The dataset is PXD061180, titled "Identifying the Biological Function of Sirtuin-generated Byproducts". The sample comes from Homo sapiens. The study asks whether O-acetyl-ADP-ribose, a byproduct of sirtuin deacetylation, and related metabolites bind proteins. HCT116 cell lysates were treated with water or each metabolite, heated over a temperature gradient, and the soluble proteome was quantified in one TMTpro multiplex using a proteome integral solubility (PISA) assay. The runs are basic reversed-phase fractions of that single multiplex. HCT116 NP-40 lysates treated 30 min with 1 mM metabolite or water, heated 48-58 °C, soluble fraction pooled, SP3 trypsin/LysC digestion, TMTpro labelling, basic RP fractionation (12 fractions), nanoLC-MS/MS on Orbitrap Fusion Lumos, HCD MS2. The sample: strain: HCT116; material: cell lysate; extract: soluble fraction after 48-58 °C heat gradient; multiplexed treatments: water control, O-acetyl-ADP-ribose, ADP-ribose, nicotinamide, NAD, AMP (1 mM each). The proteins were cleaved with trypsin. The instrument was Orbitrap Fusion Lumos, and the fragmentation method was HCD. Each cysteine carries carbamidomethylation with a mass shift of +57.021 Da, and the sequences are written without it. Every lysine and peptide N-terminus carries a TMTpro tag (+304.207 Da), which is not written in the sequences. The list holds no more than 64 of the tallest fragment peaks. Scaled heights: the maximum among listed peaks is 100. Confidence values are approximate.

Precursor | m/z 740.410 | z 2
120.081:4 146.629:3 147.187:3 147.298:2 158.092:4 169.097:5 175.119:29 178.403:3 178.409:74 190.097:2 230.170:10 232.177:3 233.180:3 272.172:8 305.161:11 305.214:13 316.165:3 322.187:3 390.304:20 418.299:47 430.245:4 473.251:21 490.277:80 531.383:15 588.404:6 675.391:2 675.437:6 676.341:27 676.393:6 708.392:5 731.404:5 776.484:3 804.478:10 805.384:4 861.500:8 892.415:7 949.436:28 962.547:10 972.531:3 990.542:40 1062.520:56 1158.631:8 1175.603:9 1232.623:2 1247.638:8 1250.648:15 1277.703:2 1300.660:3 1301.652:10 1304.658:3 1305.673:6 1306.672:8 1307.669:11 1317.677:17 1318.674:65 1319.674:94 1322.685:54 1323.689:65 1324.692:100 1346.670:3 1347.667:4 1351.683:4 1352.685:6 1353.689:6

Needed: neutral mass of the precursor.
1478.805 Da [(m/z − 1.00728) × 2].

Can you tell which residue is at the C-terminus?
R (arginine).

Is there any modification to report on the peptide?
No, there is none to report.

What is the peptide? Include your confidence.
ILGSEGEPAFR
How sure: 99%
Could also be: none

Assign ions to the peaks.
120.081,imm. F
158.092,y1-NH3
169.097,PA internal
175.119,y1
305.161,y2-NH3
305.214,intact tag
316.165,PAF internal
322.187,y2
390.304,a1
418.299,b1
473.251,y4-NH3
490.277,y4
531.383,b2
588.404,b3
675.437,b4
676.341,y6
731.404,precursor-H2O^2+
776.484,a5
804.478,b5
805.384,y7
861.500,b6
892.415,y8
949.436,y9
962.547,a7
972.531,b7-H2O
990.542,b7
1062.520,y10
1158.631,b9

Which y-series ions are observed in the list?
y1, y2, y4, y6, y7, y8, y9 and y10.

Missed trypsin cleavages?
None present.

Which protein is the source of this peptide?
Probable glutathione peroxidase 8 (GPX8, Q8TED1), residues 142 to 152.